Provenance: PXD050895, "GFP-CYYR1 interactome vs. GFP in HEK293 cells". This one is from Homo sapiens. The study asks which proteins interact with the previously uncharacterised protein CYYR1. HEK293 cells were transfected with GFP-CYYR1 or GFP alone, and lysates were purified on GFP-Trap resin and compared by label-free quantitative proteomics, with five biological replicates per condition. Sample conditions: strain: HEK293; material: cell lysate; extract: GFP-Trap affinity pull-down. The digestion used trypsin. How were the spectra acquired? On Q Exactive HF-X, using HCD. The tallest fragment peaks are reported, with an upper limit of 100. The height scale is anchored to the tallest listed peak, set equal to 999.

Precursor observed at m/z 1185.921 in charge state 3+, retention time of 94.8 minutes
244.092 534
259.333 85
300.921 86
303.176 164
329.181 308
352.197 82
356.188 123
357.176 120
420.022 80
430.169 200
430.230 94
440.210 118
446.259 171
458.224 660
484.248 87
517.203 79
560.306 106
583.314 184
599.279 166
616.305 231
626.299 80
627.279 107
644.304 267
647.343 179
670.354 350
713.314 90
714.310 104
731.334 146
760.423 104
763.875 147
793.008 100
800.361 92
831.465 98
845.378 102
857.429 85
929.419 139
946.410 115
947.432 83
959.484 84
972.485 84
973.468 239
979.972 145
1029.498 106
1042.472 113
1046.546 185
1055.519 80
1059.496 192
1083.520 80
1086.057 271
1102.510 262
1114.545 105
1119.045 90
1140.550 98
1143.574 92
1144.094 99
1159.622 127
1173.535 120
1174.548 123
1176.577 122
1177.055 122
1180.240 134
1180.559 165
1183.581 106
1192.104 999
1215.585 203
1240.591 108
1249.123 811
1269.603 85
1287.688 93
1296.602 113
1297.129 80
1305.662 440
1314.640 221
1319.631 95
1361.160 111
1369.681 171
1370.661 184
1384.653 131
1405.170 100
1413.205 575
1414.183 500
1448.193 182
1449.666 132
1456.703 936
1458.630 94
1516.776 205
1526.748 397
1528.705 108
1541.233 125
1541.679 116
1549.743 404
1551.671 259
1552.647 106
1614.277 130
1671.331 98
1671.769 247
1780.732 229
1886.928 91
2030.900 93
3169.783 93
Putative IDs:
1) TLNEWSSQINPDLVREFPDVLECTVSHAVEK [confident]
Modifications: none | Formula: C156H243N41O52S | Bonds covered: 19 of 30 | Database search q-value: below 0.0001 | Source protein: Glutamate--cysteine ligase regulatory subunit (GCLM, P48507) | Protein positions: 50-80 | Protein's organism: Homo sapiens | Order not shown by the fragments: T1-L2, L13-V14, R15-F17, P18-V20, C23-V25, A28-K31
Assigned peaks:
internal-NE	244.092
b3	329.181
internal-LNE	357.176
internal-NEW	430.169
a4	430.230
b4-H2O	440.210
y4	446.259
b4	458.224
internal-NEWS	517.203
y5	583.314
a5	616.305
b5-H2O	626.299
b5-NH3	627.279
b5	644.304
y6	670.354
b6-H2O	713.314
b6-NH3	714.310
b6	731.334
y14 2+	763.875
b7-H2O	800.361
b8	946.410
y9	973.468
y17 2+	979.972
b9-NH3	1042.472
b18-NH3 2+	1055.519
b9	1059.496
y19 2+	1086.057
y10	1102.510
y20 2+	1143.574
b10	1173.535
b10 isotope	1174.548
precursor-NH3 3+	1180.240
y21-NH3 2+	1183.581
y21 2+	1192.104
y11	1215.585
y22-NH3 2+	1240.591
y22 2+	1249.123
y23-NH3 2+	1297.129
y23 2+	1305.662
y24-NH3 2+	1361.160
y24 2+	1369.681
y25 2+	1413.205
y26-NH3 2+	1448.193
y26 2+	1456.703
y14	1526.748
y27-NH3 2+	1541.233
y27 2+	1549.743
y28 2+	1614.277
y29 2+	1671.331